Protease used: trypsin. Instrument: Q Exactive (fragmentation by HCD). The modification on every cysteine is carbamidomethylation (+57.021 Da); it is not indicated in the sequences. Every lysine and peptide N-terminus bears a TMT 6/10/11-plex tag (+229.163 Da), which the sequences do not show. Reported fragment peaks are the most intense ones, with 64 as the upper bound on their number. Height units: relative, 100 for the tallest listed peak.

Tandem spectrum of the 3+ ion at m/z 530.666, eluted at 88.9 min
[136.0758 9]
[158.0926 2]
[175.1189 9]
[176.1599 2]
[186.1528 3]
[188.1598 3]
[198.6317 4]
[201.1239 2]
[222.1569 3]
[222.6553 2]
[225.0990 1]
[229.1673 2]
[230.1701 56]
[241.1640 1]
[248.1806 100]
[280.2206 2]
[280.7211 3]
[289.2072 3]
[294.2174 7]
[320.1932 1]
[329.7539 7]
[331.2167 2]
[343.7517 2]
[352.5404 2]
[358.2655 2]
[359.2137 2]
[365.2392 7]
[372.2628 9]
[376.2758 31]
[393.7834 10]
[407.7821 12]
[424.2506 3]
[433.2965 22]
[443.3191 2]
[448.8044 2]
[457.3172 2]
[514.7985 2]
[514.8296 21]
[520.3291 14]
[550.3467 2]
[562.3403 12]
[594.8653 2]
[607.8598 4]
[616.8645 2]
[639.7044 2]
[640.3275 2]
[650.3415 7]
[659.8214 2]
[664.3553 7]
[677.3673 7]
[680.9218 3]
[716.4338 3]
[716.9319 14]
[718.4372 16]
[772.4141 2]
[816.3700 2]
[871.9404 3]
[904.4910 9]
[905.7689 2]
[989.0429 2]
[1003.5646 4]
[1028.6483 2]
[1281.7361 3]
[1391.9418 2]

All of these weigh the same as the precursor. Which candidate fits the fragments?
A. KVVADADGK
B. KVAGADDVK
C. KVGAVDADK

The answer is C.

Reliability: very strong, 99%
Fragment matches: y_1+ = 376.2758 | y_3+ = 562.3403 | y_4+ = 677.3673 | y_7+ = 904.4910 | y_8+ = 1003.5646 | b_1++ = 294.2174 | b_2++ = 343.7517 | b_3++ = 372.2628 | b_4++ = 407.7821 | b_5++ = 457.3172 | b_6+ = 1028.6483 | b_6++ = 514.8296 | b_7++ = 550.3467 | b_8++ = 607.8598 | y_1-H2O+ = 358.2655 | b_5-NH3++ = 448.8044 | intact tag = 230.1701